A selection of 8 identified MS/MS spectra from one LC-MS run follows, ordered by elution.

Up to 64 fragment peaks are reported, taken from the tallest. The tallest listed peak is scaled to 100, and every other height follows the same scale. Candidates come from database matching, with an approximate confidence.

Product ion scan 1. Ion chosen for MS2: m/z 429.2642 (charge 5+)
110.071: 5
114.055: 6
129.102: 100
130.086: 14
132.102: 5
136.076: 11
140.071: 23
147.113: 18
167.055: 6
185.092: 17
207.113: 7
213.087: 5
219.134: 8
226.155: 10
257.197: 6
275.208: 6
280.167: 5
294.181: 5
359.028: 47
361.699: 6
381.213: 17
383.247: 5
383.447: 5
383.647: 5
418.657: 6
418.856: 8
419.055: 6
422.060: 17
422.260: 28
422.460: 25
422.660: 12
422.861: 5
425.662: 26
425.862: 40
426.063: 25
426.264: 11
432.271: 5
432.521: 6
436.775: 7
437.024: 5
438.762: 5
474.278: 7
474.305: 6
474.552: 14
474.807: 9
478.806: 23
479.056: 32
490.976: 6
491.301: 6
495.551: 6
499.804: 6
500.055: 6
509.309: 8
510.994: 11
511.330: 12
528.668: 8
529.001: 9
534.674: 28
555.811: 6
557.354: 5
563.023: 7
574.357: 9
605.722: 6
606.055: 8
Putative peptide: ETPKKKKKRFSFKKSFK 90%
Ions assigned: 147.113 -> y1, 294.181 -> y2, 381.213 -> y3, 509.309 -> y4, 563.023 -> y13 3+, 605.722 -> y14 3+, 383.247 -> y15 5+, 129.102 -> y1-H2O, 130.086 -> y1-NH3, 491.301 -> y4-H2O, 213.087 -> b2-H2O, 425.662 -> precursor-H2O 5+, 425.862 -> precursor-NH3 5+, 383.447 -> y15 5+ isotope, 383.647 -> y15 5+ 2nd isotope, 426.063 -> precursor-NH3 5+ isotope, 426.264 -> precursor-NH3 5+ 2nd isotope, 606.055 -> y14 3+ isotope

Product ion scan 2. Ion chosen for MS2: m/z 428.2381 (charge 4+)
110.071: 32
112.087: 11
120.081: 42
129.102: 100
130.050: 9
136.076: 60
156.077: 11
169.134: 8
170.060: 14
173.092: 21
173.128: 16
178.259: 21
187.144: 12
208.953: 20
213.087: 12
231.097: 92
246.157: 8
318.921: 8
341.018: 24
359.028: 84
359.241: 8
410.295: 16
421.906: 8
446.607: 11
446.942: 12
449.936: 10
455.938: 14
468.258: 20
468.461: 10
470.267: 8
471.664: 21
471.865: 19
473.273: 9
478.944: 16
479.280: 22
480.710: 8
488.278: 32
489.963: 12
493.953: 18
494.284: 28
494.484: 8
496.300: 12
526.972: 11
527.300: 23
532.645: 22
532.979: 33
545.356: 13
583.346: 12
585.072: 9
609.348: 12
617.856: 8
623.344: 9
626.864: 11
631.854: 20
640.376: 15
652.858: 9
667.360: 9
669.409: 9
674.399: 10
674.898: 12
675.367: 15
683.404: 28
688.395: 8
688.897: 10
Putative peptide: FRLKSYKNKSLNPD 90%
Ions assigned: 231.097 -> y2, 545.356 -> b4, 583.346 -> b9 2+, 626.864 -> b10 2+, 683.404 -> b11 2+, 455.938 -> b11 3+, 493.953 -> b12 3+, 213.087 -> y2-H2O, 617.856 -> b10-H2O 2+, 674.399 -> b11-H2O 2+, 112.087 -> immonium R-NH3, 120.081 -> immonium F, 136.076 -> immonium Y, 494.284 -> b12 3+ isotope, 674.898 -> b11-H2O 2+ isotope

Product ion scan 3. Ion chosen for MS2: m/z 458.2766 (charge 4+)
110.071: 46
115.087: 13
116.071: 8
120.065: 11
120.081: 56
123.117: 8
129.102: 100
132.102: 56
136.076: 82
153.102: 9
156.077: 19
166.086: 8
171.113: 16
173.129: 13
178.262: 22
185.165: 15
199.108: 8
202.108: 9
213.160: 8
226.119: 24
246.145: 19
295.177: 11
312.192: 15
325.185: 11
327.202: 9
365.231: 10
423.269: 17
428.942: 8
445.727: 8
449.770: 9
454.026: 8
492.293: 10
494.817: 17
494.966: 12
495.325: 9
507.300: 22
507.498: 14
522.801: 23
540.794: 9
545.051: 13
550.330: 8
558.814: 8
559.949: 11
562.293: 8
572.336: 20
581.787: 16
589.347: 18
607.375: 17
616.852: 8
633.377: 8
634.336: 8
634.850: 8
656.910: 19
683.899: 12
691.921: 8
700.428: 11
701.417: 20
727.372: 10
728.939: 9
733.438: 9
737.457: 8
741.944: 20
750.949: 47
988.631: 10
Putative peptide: LVRYTKKVPQVSTPTL 99%
Ions assigned: 132.102 -> y1, 213.160 -> b2, 633.377 -> b5, 988.631 -> b8, 494.817 -> b8 2+, 607.375 -> b10 2+, 656.910 -> b11 2+, 700.428 -> b12 2+, 750.949 -> b13 2+, 312.192 -> y3-H2O, 741.944 -> b13-H2O 2+, 185.165 -> a2, 454.026 -> precursor-NH3 4+, 325.185 -> internal VPQ, 136.076 -> immonium Y

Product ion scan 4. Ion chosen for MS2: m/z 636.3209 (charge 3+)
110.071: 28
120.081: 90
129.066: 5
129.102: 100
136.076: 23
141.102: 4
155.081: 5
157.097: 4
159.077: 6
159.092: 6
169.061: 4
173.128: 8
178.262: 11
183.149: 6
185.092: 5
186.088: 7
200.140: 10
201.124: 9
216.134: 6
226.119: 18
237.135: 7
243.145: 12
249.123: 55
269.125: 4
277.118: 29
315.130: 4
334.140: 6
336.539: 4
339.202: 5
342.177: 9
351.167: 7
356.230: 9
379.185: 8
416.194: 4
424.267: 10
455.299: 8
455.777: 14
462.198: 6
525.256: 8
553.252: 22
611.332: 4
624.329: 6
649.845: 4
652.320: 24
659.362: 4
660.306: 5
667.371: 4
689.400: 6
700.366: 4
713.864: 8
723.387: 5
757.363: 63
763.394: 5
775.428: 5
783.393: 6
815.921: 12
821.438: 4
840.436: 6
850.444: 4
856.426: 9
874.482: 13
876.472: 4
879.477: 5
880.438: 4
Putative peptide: FEGQFSINKVPGNFHVS 99%
Ions assigned: 342.177 -> y3, 660.306 -> y6, 757.363 -> y7, 379.185 -> y7 2+, 856.426 -> y8, 649.845 -> y12 2+, 723.387 -> y13 2+, 815.921 -> y15 2+, 880.438 -> y16 2+, 277.118 -> b2, 334.140 -> b3, 462.198 -> b4, 624.329 -> b11 2+, 783.393 -> b14 2+, 249.123 -> a2, 155.081 -> internal PG, 173.128 -> internal SI-CO, 186.088 -> internal GQ, 201.124 -> internal SI, 237.135 -> internal HV, 243.145 -> internal NK, 269.125 -> internal PGN, 315.130 -> internal EGQ, 356.230 -> internal INK, 416.194 -> internal PGNF, 455.299 -> internal INKV, 553.252 -> internal PGNFH, 652.320 -> internal PGNFHV, 110.071 -> immonium H, 120.081 -> immonium F

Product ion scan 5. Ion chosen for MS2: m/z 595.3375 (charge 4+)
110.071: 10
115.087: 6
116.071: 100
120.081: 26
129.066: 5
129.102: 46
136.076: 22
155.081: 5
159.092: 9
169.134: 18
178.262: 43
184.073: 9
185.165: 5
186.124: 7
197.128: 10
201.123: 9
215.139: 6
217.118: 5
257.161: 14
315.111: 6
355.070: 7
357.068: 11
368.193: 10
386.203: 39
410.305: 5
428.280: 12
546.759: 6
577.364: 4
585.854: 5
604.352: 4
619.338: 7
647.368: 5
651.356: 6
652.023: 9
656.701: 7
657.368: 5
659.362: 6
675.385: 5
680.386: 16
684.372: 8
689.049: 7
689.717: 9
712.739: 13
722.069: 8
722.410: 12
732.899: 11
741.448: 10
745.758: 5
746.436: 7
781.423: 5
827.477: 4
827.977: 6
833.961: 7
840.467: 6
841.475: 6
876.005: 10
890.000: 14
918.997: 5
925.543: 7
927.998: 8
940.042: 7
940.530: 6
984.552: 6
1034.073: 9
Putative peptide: AGKEPGLQIWRVEKFDLVPVP 99%
Ions assigned: 116.071 -> y1, 215.139 -> y2, 129.066 -> b2, 257.161 -> b3, 386.203 -> b4, 781.423 -> b8, 732.899 -> b13 2+, 927.998 -> b16 2+, 656.701 -> b17 3+, 1034.073 -> b18 2+, 689.717 -> b18 3+, 722.069 -> b19 3+, 197.128 -> y2-H2O, 120.081 -> b3-H2O 2+, 368.193 -> b4-H2O, 918.997 -> b16-H2O 2+, 159.092 -> immonium W, 722.410 -> b19 3+ isotope

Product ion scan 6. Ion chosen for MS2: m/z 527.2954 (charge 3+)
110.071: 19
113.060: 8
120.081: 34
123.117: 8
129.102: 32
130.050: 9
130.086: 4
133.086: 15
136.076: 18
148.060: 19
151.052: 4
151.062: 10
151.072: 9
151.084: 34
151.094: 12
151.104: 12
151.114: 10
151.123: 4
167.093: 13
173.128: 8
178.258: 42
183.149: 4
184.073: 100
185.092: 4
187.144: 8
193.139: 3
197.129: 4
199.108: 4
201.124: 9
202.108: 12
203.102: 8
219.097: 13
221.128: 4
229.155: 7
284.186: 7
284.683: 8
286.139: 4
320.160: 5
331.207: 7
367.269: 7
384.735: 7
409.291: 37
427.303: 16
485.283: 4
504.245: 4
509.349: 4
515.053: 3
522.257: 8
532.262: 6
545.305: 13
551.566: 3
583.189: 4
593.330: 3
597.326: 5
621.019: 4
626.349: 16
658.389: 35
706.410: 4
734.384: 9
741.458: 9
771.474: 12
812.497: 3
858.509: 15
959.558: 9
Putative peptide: TTTFAVTSILRVAAE 99%
Ions assigned: 148.060 -> y1, 219.097 -> y2, 545.305 -> y5, 658.389 -> y6, 771.474 -> y7, 858.509 -> y8, 959.558 -> y9, 203.102 -> b2, 522.257 -> b5, 130.050 -> y1-H2O, 185.092 -> b2-H2O, 286.139 -> b3-H2O, 504.245 -> b5-H2O, 320.160 -> internal TFA, 120.081 -> immonium F

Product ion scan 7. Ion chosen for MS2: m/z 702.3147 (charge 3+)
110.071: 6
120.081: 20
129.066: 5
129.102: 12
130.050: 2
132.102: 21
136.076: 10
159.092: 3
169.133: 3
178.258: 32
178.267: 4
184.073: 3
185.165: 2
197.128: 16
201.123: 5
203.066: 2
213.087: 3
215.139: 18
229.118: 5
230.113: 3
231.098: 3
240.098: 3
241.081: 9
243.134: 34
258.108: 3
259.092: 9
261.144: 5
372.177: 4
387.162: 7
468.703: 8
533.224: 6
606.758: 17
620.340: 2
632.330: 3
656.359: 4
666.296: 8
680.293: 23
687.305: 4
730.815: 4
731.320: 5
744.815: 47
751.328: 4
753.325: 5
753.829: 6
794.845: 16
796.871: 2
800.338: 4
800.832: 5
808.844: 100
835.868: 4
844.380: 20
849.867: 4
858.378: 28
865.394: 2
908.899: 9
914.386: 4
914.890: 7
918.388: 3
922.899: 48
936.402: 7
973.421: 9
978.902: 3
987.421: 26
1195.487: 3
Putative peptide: DRDRFMDEFFEQVEEI 99%
Ions assigned: 132.102 -> y1, 261.144 -> y2, 387.162 -> b3, 936.402 -> b7, 468.703 -> b7 2+, 533.224 -> b8 2+, 606.758 -> b9 2+, 680.293 -> b10 2+, 744.815 -> b11 2+, 808.844 -> b12 2+, 858.378 -> b13 2+, 922.899 -> b14 2+, 987.421 -> b15 2+, 243.134 -> y2-H2O, 372.177 -> y3-H2O, 908.899 -> y14-NH3 2+, 918.388 -> b7-H2O, 1195.487 -> b9-NH3, 800.338 -> b12-NH3 2+, 849.867 -> b13-NH3 2+, 914.386 -> b14-NH3 2+, 978.902 -> b15-NH3 2+, 201.123 -> internal VE-CO, 229.118 -> internal VE, 230.113 -> internal EQ-CO, 231.098 -> internal EE-CO, 240.098 -> internal EQ-H2O, 241.081 -> internal EE-H2O, 258.108 -> internal EQ, 259.092 -> internal EE, 120.081 -> immonium F, 800.832 -> b12-NH3 2+ isotope, 914.890 -> b14-NH3 2+ isotope

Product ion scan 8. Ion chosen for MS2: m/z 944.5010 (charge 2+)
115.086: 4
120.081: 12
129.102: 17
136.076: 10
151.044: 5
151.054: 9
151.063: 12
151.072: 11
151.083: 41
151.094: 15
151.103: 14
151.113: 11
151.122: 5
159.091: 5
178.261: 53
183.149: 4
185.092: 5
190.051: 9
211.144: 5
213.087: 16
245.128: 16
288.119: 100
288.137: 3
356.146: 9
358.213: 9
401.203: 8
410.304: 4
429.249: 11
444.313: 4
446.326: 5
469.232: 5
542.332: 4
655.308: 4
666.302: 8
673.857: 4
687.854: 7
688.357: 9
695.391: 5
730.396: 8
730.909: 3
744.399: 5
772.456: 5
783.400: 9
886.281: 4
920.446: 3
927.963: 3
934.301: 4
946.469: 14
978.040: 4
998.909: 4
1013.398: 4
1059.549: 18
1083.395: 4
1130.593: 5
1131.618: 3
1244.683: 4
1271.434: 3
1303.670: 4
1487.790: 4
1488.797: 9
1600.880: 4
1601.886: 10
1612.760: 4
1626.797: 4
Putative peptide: LPEEWKYLPFLALPDG 99%
Ions assigned: 288.119 -> y3, 401.203 -> y4, 211.144 -> b2, 469.232 -> b4, 655.308 -> b5, 783.400 -> b6, 946.469 -> b7, 1059.549 -> b8, 1303.670 -> b10, 1487.790 -> b12, 744.399 -> b12 2+, 1600.880 -> b13, 183.149 -> a2, 356.146 -> internal PEE, 358.213 -> internal LPF, 429.249 -> internal PFLA, 542.332 -> internal PFLAL, 120.081 -> immonium F, 136.076 -> immonium Y, 159.091 -> immonium W

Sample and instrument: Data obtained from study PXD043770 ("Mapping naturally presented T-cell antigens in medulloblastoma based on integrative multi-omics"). The biological source of the sample is Homo sapiens. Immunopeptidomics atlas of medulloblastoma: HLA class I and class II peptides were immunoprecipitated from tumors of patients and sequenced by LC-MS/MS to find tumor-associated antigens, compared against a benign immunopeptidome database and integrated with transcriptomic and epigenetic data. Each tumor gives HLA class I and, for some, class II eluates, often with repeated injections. The peptides under study were measured in the absence of a protease digestion step. MS2 spectra: HCD, acquired on Orbitrap Fusion Lumos.